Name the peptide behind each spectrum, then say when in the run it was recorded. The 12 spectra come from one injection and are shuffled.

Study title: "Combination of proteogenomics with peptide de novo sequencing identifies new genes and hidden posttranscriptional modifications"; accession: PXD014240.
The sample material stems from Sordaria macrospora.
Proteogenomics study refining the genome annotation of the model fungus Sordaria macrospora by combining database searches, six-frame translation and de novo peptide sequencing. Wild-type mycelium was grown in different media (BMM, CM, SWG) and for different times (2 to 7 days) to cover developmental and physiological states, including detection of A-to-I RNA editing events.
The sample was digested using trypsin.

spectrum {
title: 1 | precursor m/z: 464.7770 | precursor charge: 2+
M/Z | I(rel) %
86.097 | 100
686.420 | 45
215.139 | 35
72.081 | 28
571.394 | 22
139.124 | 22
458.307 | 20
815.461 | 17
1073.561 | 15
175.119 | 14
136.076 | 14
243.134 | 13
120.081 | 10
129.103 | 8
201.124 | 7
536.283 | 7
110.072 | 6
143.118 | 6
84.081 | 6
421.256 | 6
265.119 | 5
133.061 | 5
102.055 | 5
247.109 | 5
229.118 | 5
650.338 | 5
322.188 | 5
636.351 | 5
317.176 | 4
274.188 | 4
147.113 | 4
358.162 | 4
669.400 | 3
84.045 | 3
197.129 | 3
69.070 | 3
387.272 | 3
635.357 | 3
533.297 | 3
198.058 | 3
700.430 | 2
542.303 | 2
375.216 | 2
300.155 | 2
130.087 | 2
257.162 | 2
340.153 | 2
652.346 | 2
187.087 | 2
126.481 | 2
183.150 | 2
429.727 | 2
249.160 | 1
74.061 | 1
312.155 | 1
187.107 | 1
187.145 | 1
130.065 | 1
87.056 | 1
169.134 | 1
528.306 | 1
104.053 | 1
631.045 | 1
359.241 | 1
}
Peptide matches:
1) LDEIVAIR, probability 0.99
Matched peaks: L/I immonium = 86.097, int EI-CO = 215.139, V immonium = 72.081, y5 = 571.394, y4 = 458.307, y7 = 815.461, y1 = 175.119, int EI = 243.134, a2 = 201.124, E immonium = 102.055, b2 = 229.118, b3 = 358.162, E-H2O immonium = 84.045, y6 = 700.430, b3-H2O = 340.153, y3 = 359.241
RT (min): 45.2

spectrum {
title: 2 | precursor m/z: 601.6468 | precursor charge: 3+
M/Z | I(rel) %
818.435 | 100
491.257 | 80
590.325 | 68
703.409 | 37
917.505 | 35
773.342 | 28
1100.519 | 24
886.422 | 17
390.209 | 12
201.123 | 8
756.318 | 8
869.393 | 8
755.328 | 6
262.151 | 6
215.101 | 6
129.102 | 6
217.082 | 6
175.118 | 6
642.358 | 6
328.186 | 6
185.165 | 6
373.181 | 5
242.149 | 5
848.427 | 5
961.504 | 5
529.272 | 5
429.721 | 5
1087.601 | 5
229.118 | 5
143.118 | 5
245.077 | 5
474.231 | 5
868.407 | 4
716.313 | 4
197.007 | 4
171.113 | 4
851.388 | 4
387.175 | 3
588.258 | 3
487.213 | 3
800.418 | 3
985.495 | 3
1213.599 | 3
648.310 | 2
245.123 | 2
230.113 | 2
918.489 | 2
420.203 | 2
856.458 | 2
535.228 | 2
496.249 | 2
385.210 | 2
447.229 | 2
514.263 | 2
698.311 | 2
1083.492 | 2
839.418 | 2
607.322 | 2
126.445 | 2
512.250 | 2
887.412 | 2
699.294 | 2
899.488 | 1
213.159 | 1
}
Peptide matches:
1) DEKNTQGLVDLVTQSR, probability 0.99
Matched peaks: y7 = 818.435, y4 = 491.257, y5 = 590.325, y6 = 703.409, y8 = 917.505, b7 = 773.342, b10 = 1100.519, b8 = 886.422, y3 = 390.209, int VT = 201.123, b7-NH3 = 756.318, b8-NH3 = 869.393, b7-H2O = 755.328, y2 = 262.151, int VD = 215.101, a2 = 217.082, y1 = 175.118, int LVD = 328.186, int LV-CO = 185.165, y3-NH3 = 373.181, y10 = 1087.601, int DL = 229.118, int GL-CO = 143.118, b2 = 245.077, y4-NH3 = 474.231, b8-H2O = 868.407, b6 = 716.313, int GL = 171.113, b7^2 = 387.175, b5 = 588.258, b4 = 487.213, y7-H2O = 800.418, b9 = 985.495, b11 = 1213.599, y2-NH3 = 245.123, int TQ = 230.113, int GLVD = 385.210, b6-H2O = 698.311, b10-NH3 = 1083.492, b6-NH3 = 699.294, y8-H2O = 899.488, int LV = 213.159
RT (min): 52.7

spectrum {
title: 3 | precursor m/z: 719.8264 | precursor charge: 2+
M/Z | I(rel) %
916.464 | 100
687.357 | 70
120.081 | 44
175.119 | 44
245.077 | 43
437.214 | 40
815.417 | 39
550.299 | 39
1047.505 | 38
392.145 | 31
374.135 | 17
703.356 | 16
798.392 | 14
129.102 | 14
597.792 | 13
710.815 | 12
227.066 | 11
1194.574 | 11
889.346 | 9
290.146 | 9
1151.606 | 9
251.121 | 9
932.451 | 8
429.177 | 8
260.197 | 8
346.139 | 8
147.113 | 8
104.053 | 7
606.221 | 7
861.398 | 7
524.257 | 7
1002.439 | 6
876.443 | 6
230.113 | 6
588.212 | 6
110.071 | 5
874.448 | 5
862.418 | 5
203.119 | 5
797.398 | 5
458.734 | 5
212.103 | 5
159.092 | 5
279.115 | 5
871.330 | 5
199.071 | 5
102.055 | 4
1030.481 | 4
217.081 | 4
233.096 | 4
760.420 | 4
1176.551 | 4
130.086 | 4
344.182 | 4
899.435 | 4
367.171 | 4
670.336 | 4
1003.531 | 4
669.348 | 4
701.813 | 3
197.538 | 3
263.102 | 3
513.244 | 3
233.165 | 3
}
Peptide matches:
1) EDFMTQHIFDR, probability 0.99
Matched peaks: y7 = 916.464, y5 = 687.357, F immonium = 120.081, y1 = 175.119, b2 = 245.077, y3 = 437.214, y6 = 815.417, y4 = 550.299, y8 = 1047.505, b3 = 392.145, b3-H2O = 374.135, y6-NH3 = 798.392, y9^2 = 597.792, precursor-H2O^2 = 710.815, b2-H2O = 227.066, y9 = 1194.574, b7 = 889.346, y2 = 290.146, int FM-CO = 251.121, M immonium = 104.053, b5-H2O = 606.221, y8^2 = 524.257, b8 = 1002.439, int TQ = 230.113, H immonium = 110.071, y6-H2O = 797.398, y7^2 = 458.734, int TQ-H2O = 212.103, int FM = 279.115, a1 = 102.055, y8-NH3 = 1030.481, a2 = 217.081, int MT = 233.096, y9-H2O = 1176.551, y5^2 = 344.182, y7-NH3 = 899.435, int TQH = 367.171, y5-NH3 = 670.336, y5-H2O = 669.348, int DF = 263.102, int HIFD = 513.244
RT (min): 49.9

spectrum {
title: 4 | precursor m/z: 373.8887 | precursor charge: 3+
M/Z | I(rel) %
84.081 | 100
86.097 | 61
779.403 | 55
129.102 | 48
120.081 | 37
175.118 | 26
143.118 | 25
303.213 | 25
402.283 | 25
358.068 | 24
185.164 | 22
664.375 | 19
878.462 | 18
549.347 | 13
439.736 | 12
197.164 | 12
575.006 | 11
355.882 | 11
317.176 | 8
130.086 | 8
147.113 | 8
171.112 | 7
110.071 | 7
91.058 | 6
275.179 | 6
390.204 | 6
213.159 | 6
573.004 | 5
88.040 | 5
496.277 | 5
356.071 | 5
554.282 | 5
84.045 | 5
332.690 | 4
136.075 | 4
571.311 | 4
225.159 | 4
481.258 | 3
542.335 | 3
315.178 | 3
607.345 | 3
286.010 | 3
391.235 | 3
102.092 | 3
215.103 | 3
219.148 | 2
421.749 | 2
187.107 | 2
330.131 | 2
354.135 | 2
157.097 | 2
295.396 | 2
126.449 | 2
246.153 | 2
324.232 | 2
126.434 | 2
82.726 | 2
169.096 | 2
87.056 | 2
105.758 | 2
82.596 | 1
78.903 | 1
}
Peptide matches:
1) KIVDDFVKR, probability 0.99
Matched peaks: K-NH3 immonium = 84.081, L/I immonium = 86.097, y6 = 779.403, F immonium = 120.081, y1 = 175.118, y2 = 303.213, y3 = 402.283, int IV-CO = 185.164, y5 = 664.375, y7 = 878.462, y4 = 549.347, y7^2 = 439.736, y4^2 = 275.179, y6^2 = 390.204, int IV = 213.159, D immonium = 88.040, y8^2 = 496.277, b5-NH3 = 554.282, y5^2 = 332.690, b5 = 571.311, b2-NH3 = 225.159, int VD = 215.103, int VD-CO = 187.107, int VDD = 330.131, b3-NH3 = 324.232
RT (min): 17.4

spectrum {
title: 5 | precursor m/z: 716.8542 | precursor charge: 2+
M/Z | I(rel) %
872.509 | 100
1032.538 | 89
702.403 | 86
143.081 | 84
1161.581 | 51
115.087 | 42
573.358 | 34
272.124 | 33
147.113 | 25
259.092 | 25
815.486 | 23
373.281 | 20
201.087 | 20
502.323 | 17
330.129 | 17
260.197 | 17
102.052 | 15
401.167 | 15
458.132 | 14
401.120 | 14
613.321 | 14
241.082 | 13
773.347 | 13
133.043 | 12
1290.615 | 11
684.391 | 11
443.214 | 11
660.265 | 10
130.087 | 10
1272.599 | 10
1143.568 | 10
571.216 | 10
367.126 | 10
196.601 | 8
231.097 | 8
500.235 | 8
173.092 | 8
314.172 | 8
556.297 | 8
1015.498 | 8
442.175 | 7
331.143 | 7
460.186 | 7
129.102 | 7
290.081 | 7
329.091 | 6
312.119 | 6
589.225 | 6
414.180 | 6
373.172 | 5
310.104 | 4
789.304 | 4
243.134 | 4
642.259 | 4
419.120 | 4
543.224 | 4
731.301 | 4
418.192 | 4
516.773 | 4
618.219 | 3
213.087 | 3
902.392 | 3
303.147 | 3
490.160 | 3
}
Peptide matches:
1) AAEEC[Carbamidomethyl]GIEAELIK, probability 0.99
Matched peaks: y8 = 872.509, y9 = 1032.538, y6 = 702.403, b2 = 143.081, y10 = 1161.581, a2 = 115.087, y5 = 573.358, b3 = 272.124, y1 = 147.113, int EE = 259.092, y7 = 815.486, y3 = 373.281, int AE = 201.087, y4 = 502.323, int AEE = 330.129, y2 = 260.197, b4 = 401.167, int EE-H2O = 241.082, C(cam) immonium = 133.043, y11 = 1290.615, y6-H2O = 684.391, int IEAE = 443.214, y1-NH3 = 130.087, y10-H2O = 1143.568, int EE-CO = 231.097, int AE-CO = 173.092, int IEA = 314.172, int C[Carbamidomethyl]GI = 331.143, int EC[Carbamidomethyl]GI = 460.186, y1-H2O = 129.102, int EC[Carbamidomethyl] = 290.081, int AEE-H2O = 312.119, a4 = 373.172, int IE = 243.134, int EEC[Carbamidomethyl] = 419.120, b7 = 731.301, y9^2 = 516.773, b6 = 618.219, int AEEC[Carbamidomethyl] = 490.160
RT (min): 47.8

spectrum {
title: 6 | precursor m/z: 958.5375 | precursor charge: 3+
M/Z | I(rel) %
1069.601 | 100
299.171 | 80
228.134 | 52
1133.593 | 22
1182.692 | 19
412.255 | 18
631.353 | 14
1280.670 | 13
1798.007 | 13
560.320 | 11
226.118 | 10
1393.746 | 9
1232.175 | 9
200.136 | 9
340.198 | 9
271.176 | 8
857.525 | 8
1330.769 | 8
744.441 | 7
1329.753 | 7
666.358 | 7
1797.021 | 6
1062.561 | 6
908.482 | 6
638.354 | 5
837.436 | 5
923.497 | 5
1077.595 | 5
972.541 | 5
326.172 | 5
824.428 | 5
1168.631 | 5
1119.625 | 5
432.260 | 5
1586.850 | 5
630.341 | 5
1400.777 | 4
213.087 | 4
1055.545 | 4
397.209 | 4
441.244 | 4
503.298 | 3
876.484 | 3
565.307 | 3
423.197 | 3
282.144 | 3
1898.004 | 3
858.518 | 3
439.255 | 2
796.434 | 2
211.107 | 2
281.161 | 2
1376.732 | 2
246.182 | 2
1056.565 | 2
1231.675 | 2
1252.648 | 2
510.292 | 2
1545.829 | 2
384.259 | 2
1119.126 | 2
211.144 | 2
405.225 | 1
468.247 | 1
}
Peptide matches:
1) NLAIPQPNKTPLGEAFLPDLLAGAWVK, probability 0.99
Matched peaks: y10 = 1069.601, b3 = 299.171, b2 = 228.134, y11 = 1182.692, b4 = 412.255, y6 = 631.353, y5 = 560.320, int PQ = 226.118, a2 = 200.136, int PNK = 340.198, a3 = 271.176, y8 = 857.525, y7 = 744.441, y12 = 1329.753, int PQPNKT = 666.358, y17 = 1797.021, b10 = 1077.595, y9 = 972.541, int LPD = 326.172, y3 = 432.260, y15 = 1586.850, y13 = 1400.777, int PD = 213.087, int PLGE = 397.209, int PNKT = 441.244, y4 = 503.298, int PQPNK = 565.307, b3-NH3 = 282.144, int LPDL = 439.255, b2-NH3 = 211.107, b3-H2O = 281.161, y2 = 246.182, b20-H2O^2 = 1056.565, y23^2 = 1231.675, int PDLLA = 510.292, a4 = 384.259, y21^2 = 1119.126, int IP = 211.144, int PLGEA = 468.247
RT (min): 103.6

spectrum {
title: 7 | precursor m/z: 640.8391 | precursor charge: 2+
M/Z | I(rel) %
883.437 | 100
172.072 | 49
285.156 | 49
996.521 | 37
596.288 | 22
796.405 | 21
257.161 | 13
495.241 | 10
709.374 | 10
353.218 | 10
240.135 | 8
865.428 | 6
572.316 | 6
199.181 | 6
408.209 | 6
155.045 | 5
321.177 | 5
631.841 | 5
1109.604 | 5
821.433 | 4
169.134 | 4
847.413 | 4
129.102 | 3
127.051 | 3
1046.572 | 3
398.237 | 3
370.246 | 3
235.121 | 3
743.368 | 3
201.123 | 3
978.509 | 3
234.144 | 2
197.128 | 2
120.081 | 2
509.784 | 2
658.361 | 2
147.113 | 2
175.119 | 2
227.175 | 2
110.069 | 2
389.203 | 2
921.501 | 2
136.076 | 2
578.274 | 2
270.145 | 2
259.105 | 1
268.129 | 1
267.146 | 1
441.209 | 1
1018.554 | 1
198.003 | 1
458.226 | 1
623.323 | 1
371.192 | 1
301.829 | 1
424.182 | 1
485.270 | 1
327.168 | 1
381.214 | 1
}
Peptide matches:
1) GNLISSITSSSSK, probability 0.99
Matched peaks: y9 = 883.437, b2 = 172.072, b3 = 285.156, y10 = 996.521, y6 = 596.288, y8 = 796.405, a3 = 257.161, y5 = 495.241, y7 = 709.374, y9-H2O = 865.428, int LI-CO = 199.181, y4 = 408.209, b2-NH3 = 155.045, y3 = 321.177, y11 = 1109.604, y1-H2O = 129.102, b4 = 398.237, a4 = 370.246, int IS = 201.123, y10-H2O = 978.509, y2 = 234.144, y1 = 147.113, int LI = 227.175, int SSIT = 389.203, y6-H2O = 578.274, b3-NH3 = 268.129, b3-H2O = 267.146, b5 = 485.270, b4-NH3 = 381.214
RT (min): 39.1

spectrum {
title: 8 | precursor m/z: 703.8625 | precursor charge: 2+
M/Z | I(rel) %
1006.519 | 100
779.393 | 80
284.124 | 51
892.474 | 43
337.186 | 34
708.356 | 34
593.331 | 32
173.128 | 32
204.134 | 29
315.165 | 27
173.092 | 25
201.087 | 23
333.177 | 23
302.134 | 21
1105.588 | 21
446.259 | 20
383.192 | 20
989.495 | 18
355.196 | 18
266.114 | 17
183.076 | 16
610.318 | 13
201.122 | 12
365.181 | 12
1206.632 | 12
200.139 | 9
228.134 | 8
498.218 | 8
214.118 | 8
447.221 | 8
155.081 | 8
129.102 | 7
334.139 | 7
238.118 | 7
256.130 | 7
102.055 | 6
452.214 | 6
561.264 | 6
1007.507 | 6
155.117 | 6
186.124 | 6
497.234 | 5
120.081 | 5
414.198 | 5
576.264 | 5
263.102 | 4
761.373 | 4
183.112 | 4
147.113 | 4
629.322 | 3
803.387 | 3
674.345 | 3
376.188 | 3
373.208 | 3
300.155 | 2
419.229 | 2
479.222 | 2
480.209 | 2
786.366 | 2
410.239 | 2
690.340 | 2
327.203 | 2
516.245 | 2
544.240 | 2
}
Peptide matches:
1) EATVNLADFLEGK, probability 0.99
Matched peaks: y9 = 1006.519, y7 = 779.393, b3-H2O = 284.124, y8 = 892.474, y6 = 708.356, y5 = 593.331, int TV-CO = 173.128, y2 = 204.134, y3-H2O = 315.165, a2 = 173.092, b2 = 201.087, y3 = 333.177, b3 = 302.134, y10 = 1105.588, y4 = 446.259, b4-H2O = 383.192, y9-NH3 = 989.495, b2-H2O = 183.076, b6-H2O = 610.318, int TV = 201.122, y11 = 1206.632, int NL-CO = 200.139, int NL = 228.134, b5-NH3 = 498.218, int VN = 214.118, int LADF = 447.221, y1-H2O = 129.102, int ADF = 334.139, a1 = 102.055, y2-H2O = 186.124, b5-H2O = 497.234, F immonium = 120.081, int NLAD = 414.198, int DF = 263.102, int TV-H2O = 183.112, y1 = 147.113, int DFL = 376.188, int LAD = 300.155, y6-H2O = 690.340, int VNL = 327.203
RT (min): 76.4

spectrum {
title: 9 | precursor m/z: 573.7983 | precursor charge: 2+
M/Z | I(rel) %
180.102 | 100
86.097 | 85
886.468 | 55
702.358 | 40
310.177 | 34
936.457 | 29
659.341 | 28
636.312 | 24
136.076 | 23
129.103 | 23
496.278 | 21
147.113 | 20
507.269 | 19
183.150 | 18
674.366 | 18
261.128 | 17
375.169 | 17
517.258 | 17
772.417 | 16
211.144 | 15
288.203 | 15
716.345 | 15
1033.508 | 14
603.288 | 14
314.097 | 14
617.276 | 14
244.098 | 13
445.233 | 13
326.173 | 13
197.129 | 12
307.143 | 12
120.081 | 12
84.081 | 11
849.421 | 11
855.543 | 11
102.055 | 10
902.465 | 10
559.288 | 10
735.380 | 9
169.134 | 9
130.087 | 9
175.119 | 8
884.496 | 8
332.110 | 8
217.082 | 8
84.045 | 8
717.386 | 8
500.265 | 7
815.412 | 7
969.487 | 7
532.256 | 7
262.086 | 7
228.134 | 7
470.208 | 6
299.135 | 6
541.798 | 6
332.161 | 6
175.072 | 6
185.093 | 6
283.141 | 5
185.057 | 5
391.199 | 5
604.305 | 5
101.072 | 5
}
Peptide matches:
1) LM[Oxidation]NLYSVYK, probability 0.99
Matched peaks: L/I immonium = 86.097, y7 = 886.468, y2 = 310.177, y5 = 659.341, Y immonium = 136.076, y1-H2O = 129.103, y4 = 496.278, y1 = 147.113, b2 = 261.128, b3 = 375.169, y8^2 = 517.258, y8 = 1033.508, b2-CH4SO = 197.129, K-NH3 immonium = 84.081, y1-NH3 = 130.087, precursor-CH4SO^2 = 541.798, int NLY = 391.199
Apparently also in the isolation window: DSEVVFYC[Carbamidomethyl]K [z=2] - y2 = 307.143, b3 = 332.110, y3 = 470.208, y4 = 617.276, y5 = 716.345, y6 = 815.412
RT (min): 39.4

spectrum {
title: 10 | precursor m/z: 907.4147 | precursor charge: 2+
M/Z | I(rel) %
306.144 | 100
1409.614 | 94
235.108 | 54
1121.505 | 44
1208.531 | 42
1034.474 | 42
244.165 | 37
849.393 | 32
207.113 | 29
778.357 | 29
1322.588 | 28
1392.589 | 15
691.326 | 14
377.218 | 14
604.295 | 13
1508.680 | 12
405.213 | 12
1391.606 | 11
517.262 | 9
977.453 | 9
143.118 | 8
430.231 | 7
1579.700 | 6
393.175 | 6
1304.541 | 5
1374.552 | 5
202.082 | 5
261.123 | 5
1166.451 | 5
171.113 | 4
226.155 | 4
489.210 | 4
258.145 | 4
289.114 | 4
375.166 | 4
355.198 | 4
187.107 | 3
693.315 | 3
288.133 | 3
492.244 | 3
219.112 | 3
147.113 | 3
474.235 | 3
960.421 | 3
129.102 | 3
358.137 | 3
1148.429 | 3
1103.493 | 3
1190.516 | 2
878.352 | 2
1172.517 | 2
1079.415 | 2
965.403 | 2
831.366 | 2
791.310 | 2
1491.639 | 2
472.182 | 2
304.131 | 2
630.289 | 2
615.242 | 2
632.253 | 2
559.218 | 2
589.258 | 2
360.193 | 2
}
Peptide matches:
1) SFAVSNSSGQASSSSGEPK, probability 0.99
Matched peaks: b3 = 306.144, y15 = 1409.614, b2 = 235.108, y12 = 1121.505, y13 = 1208.531, y11 = 1034.474, y2 = 244.165, y9 = 849.393, a2 = 207.113, y8 = 778.357, y14 = 1322.588, y15-NH3 = 1392.589, y7 = 691.326, a4 = 377.218, y6 = 604.295, y16 = 1508.680, b4 = 405.213, y15-H2O = 1391.606, y5 = 517.262, y10 = 977.453, int AV-CO = 143.118, y4 = 430.231, int SN = 202.082, int AV = 171.113, y2-H2O = 226.155, int AVS = 258.145, int SNS = 289.114, y3-H2O = 355.198, int VS = 187.107, b7 = 693.315, b3-H2O = 288.133, b5 = 492.244, int FA = 219.112, y1 = 147.113, b5-H2O = 474.235, y10-NH3 = 960.421, y1-H2O = 129.102, y12-H2O = 1103.493, y13-H2O = 1190.516, b6-NH3 = 589.258
RT (min): 16.7

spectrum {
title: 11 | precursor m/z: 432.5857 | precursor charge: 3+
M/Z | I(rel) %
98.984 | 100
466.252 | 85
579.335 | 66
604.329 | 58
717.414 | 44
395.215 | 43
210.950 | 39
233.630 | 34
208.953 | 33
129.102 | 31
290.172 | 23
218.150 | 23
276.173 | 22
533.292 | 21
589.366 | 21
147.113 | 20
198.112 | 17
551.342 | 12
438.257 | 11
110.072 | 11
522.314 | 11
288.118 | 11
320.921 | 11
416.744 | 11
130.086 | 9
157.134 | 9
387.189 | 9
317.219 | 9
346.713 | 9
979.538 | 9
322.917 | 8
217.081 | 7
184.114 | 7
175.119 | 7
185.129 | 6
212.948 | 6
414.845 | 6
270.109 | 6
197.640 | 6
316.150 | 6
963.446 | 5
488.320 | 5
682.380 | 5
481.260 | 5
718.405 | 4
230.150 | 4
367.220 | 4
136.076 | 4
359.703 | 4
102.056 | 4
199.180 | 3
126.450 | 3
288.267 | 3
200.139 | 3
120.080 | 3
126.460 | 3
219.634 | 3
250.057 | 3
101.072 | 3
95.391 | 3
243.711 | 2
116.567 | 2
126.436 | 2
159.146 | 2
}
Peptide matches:
1) RTHALIASEVAK, probability 0.99
Matched peaks: b4 = 466.252, b5 = 579.335, y6 = 604.329, y7 = 717.414, b3 = 395.215, b4^2 = 233.630, y1-H2O = 129.102, b5^2 = 290.172, y2 = 218.150, y5 = 533.292, y1 = 147.113, b3^2 = 198.112, a5 = 551.342, a4 = 438.257, H immonium = 110.072, int ASE = 288.118, b8-H2O^2 = 416.744, y1-NH3 = 130.086, int AL-CO = 157.134, int ASEV = 387.189, y3 = 317.219, b6^2 = 346.713, b9 = 979.538, int SE = 217.081, int AL = 185.129, int ASE-H2O = 270.109, int SEV = 316.150, b9-H2O^2 = 481.260, a3 = 367.220, E immonium = 102.056, y2-H2O = 200.139
RT (min): 9.3

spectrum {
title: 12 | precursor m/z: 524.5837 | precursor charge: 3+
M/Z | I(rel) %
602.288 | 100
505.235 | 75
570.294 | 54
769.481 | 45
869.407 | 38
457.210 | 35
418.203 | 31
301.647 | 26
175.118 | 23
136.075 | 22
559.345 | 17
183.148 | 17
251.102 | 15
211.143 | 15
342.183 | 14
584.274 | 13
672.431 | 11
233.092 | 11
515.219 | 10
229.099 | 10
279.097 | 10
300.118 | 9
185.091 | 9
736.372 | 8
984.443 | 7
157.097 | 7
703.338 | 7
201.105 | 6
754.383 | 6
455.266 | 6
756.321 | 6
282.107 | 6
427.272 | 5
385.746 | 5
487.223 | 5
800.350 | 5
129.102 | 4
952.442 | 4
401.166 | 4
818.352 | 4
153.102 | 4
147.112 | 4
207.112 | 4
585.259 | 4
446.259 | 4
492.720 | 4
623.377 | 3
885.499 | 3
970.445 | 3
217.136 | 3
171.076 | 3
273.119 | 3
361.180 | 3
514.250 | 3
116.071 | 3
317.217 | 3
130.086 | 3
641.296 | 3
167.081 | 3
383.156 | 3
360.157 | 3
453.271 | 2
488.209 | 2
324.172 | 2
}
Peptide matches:
1) LPMLDPSDTPSGADR, probability 0.98
Matched peaks: y6 = 602.288, y5 = 505.235, b5 = 570.294, b8 = 869.407, int PMLD = 457.210, y4 = 418.203, y6^2 = 301.647, y1 = 175.118, a2 = 183.148, b2 = 211.143, b3 = 342.183, y6-H2O = 584.274, int PM = 229.099, int DPS = 300.118, int PS = 185.091, b7-H2O = 736.372, y10-H2O = 984.443, int PS-CO = 157.097, y7 = 703.338, int PM-CO = 201.105, b7 = 754.383, b4 = 455.266, int DPS-H2O = 282.107, a4 = 427.272, y5-H2O = 487.223, y8-H2O = 800.350, b9-H2O = 952.442, y8-NH3^2 = 401.166, y8 = 818.352, y6-NH3 = 585.259, y10-H2O^2 = 492.720, b9 = 970.445, y2-NH3 = 273.119, y3 = 361.180, int PMLDPS = 641.296, int PS-H2O = 167.081, int MLD = 360.157, y5-NH3 = 488.209, b3-H2O = 324.172
Apparently also in the isolation window: YDPLLEAVK [z=2] - y1 = 147.112, b2 = 279.097, y3 = 317.217, y4 = 446.259, y5 = 559.345, y6 = 672.431, y7 = 769.481
RT (min): 49.9